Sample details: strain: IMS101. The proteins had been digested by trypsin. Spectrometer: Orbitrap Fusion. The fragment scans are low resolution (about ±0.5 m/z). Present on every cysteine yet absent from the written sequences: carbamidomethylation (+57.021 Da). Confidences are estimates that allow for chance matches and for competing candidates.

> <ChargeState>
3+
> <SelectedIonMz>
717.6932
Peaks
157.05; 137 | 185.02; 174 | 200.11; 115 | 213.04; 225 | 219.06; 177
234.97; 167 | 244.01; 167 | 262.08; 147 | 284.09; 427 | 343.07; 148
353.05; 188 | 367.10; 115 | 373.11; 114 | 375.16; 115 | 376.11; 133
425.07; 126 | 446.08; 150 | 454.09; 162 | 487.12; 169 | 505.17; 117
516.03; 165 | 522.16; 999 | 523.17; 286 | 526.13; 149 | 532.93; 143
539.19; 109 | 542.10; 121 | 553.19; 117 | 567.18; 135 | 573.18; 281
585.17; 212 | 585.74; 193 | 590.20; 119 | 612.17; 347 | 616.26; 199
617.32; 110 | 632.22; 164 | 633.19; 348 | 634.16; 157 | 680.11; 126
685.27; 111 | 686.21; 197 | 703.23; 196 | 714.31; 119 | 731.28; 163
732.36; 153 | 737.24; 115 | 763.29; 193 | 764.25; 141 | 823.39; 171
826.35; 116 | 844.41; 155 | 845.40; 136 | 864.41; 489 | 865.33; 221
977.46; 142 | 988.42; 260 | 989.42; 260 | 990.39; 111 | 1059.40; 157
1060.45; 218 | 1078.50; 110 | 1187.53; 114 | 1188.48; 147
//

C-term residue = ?
Lysine, written K.

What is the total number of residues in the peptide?
Length: 20 residues.

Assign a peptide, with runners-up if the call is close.
#1 SM[Oxidation]ANIGIPDASTITIQPYDK - 0.99

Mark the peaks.
213.04	y_3^2
234.97	b_2
244.01	y_2-H2O
262.08	y_2
425.07	y_3
505.17	y_4-NH3 or a_5
522.16	y_4
523.17	y_4 iso1
573.18	b_6-NH3
590.20	b_6
632.22	y_5-H2O
633.19	y_5-NH3
634.16	y_5-NH3 iso1
685.27	b_7-H2O
703.23	b_7
763.29	y_6
864.41	y_7
865.33	y_7 iso1
977.46	y_8
1060.45	y_9-H2O
1078.50	y_9

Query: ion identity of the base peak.
The signal at m/z 522.16 corresponds to y_4, namely the last 4 residues (PYDK), charge 1+.

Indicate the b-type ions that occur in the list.
b2, b6 and b7.

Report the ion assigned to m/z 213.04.
The ion observed at m/z 213.04 is y_3^2. It represents the last 3 residues (YDK), charge 2+.